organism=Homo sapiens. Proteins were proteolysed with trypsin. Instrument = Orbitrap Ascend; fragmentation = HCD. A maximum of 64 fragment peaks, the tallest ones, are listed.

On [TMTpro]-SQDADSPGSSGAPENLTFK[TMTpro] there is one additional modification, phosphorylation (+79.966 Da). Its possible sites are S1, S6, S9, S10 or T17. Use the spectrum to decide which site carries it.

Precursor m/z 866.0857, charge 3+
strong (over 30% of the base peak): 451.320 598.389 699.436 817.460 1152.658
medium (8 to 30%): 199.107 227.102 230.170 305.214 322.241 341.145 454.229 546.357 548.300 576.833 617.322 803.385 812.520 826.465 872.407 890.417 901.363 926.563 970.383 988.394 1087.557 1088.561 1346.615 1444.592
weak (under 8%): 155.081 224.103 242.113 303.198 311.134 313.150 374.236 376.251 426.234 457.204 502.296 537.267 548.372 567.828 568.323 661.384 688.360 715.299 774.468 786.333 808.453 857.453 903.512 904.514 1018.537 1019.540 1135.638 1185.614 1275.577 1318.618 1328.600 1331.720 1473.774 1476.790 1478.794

Answer: S1 ([TMTpro]-S[Phospho]QDADSPGSSGAPENLTFK[TMTpro]). The ions b(3) at 715.299, b(4) at 786.333 and b(5) at 901.363 fit S1 and not S6. The fragment evidence, b(3) at 715.299, b(5) at 901.363 and b(6) at 988.394, agrees with S1 but not with S9. Ion evidence (b(3) at 715.299, b(5) at 901.363 and b(6) at 988.394) fits S1, not S10.

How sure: 99%
Fragment matches:
  451.32 y(1)
  598.39 y(2)
  699.44 y(3)
  812.52 y(4)
  926.56 y(5)
  1152.66 y(7)
  576.83 y(7)++
  715.30 b(3)
  786.33 b(4)
  901.36 b(5)
  988.39 b(6)
  1444.59 b(12)
  1135.64 y(7)-NH3
  567.83 y(7)-H2O++
  568.32 y(7)-NH3++
  502.30 b(2)-H3PO4
  617.32 b(3)-H3PO4
  688.36 b(4)-H3PO4
  803.39 b(5)-H3PO4
  890.42 b(6)-H3PO4
  970.38 b(6)-H2O
  1275.58 b(11)-H3PO4
  1346.62 b(12)-H3PO4
  155.08 internal PG
  199.11 internal PE-CO
  224.10 internal SPG-H2O
  227.10 internal PE
  242.11 internal SPG
  313.15 internal SGAP
  341.15 internal PEN
  454.23 internal PENL
  457.20 internal PGSSGA
  305.21 tag ion